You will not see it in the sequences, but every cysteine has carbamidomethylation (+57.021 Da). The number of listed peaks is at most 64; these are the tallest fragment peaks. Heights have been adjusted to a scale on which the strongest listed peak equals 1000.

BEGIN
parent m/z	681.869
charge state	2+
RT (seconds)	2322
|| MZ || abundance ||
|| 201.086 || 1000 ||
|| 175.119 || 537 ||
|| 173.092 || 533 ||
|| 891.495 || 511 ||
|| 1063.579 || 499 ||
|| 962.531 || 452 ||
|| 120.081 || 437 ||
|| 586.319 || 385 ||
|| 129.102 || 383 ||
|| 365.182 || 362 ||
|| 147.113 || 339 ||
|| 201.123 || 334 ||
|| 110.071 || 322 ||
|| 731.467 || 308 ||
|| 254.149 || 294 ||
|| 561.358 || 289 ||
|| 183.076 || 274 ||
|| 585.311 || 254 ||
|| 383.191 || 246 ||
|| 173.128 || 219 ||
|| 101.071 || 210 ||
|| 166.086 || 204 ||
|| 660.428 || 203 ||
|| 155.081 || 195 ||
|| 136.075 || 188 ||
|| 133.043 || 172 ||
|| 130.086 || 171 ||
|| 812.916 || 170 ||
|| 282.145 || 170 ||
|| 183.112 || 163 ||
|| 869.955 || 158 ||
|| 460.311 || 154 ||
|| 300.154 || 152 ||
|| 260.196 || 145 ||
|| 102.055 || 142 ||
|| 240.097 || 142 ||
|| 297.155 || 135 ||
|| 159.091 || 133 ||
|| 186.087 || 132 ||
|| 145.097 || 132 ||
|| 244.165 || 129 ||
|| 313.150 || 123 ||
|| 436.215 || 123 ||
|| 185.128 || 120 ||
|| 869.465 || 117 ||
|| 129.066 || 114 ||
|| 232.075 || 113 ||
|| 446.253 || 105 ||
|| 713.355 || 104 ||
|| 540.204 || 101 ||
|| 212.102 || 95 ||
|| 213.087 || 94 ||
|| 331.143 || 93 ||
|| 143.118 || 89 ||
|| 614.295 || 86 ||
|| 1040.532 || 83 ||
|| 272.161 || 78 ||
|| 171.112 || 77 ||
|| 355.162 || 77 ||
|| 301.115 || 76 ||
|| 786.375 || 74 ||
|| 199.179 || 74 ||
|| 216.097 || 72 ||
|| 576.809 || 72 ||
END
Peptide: EAVTACAVTSLIK (confident)
Modifications: only the fixed ones
Molecular formula: C58H103N15O20S
Calculated mass: 1361.7225 Da
Matched intensity: 55%
Backbone bonds with an ion: 10 of 12
Protein match: Protein FAM53B (FAM53B, Q14153)
Residues: 82-94
Observed mass: 1361.723 Da
Identified fragments:
147.11 → y1
260.20 → y2
460.31 → y4
561.36 → y5
660.43 → y6
731.47 → y7
891.50 → y8
446.25 → y8 2+
962.53 → y9
1063.58 → y10
201.09 → b2
300.15 → b3
129.10 → y1-H2O
130.09 → y1-NH3
183.08 → b2-H2O
282.15 → b3-H2O
383.19 → b4-H2O
102.06 → a1
173.09 → a2
272.16 → a3
143.12 → int. AV-CO
171.11 → int. AV
173.13 → int. VT-CO
183.11 → int. VT-H2O
201.12 → int. VT
232.08 → int. AC
331.14 → int. CAV
133.04 → immonium C(cam)

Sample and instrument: This one is from Homo sapiens. Experimental condition: run type: fraction series; strain: HCCLM3; material: cells; health: hepatocellular carcinoma; method: Q Exactive, data-dependent LC-MS/MS. The fragmentation method was HCD.